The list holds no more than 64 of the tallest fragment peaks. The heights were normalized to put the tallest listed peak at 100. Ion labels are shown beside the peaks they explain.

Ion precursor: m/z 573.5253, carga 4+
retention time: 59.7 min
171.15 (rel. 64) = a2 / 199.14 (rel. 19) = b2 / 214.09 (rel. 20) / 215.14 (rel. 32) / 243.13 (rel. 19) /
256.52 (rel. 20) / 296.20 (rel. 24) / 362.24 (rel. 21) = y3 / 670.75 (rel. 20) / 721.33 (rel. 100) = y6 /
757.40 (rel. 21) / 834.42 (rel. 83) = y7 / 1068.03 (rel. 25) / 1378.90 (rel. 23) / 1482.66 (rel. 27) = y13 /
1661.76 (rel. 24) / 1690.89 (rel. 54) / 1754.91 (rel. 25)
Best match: VVKQPC(cam)PSESDMVIDEDKSK
Chance of being right: 0.90
Modified residues: carbamidomethylation on C6; Calculated mass: 2290.0821 Da; Precursor error: -4.4 ppm; Explained intensity: 50%; Bonds covered: 5 of 19; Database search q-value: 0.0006; From protein: PC4 and SFRS1-interacting protein (Psip1, Q812D1); Taxon: Rattus norvegicus; Measured neutral mass: 2290.072 Da; Residues whose order the peaks leave open: K3-P7, S8-V13, D15-D17, K18-K20

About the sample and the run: Taxonomy: Rattus norvegicus. Enzymatic digestion was performed using trypsin. Which instrument? Q Exactive.